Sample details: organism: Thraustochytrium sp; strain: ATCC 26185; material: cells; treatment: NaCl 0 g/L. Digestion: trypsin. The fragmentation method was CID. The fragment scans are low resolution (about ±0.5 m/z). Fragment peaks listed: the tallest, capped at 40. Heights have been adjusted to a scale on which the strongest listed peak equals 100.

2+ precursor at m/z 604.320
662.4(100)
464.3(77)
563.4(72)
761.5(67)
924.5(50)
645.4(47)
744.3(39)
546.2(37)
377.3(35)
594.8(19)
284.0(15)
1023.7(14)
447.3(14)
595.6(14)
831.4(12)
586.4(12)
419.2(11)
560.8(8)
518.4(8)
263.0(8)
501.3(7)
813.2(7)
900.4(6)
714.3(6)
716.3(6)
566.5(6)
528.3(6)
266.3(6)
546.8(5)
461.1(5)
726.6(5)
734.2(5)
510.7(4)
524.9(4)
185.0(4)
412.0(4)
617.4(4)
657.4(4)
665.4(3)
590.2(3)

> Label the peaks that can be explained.
b2: 185.0
b3-H2O: 266.3
b3: 284.0
y3: 377.3
a4: 419.2
b4: 447.3
y4: 464.3
a5: 518.4
b5-H2O: 528.3
b5: 546.2
y10++: 560.8
y5: 563.4
parent-H2O++: 595.6
a6: 617.4
b6: 645.4
y6: 662.4
b7-H2O: 726.6
b7: 744.3
y7: 761.5
b8: 831.4
b9-H2O: 900.4
y8: 924.5
y9: 1023.7

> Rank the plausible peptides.
SPVYVVVSSDR (very high, 99%)

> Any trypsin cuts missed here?
None.

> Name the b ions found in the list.
b2, b3, b4, b5, b6, b7 and b8.